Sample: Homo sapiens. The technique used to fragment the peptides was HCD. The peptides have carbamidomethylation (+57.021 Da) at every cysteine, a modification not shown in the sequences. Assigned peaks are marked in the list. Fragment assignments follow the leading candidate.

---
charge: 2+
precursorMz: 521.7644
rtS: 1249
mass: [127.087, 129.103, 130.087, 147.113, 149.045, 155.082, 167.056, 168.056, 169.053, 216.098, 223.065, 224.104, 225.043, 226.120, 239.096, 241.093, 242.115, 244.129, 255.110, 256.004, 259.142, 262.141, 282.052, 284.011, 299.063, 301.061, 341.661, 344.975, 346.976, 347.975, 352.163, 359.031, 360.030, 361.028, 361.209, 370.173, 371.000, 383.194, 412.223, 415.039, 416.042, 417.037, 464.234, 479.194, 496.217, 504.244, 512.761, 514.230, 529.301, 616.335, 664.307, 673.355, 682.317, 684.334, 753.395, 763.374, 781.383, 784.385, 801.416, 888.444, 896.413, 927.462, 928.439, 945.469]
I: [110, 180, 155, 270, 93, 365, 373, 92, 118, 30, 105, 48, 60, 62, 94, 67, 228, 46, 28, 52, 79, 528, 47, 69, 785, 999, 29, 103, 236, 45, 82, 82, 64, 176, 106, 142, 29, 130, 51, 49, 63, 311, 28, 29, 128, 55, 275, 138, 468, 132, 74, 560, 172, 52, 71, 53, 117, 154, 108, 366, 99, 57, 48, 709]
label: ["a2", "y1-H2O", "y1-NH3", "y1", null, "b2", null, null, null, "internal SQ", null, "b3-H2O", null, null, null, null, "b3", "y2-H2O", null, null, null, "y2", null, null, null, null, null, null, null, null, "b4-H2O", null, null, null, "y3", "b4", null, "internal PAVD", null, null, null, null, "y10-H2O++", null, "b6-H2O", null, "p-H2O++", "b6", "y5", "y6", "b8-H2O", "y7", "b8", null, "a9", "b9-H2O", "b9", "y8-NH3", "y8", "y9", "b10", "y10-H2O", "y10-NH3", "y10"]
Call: PGSQGSPAVDK, probability 0.99
Modifications: none
From protein: Chitotriosidase-1 (CHIT1, Q13231)
Location: 142-152
Precursor neutral mass: 1041.514 Da
Order not fixed by the main ion series: P7-A8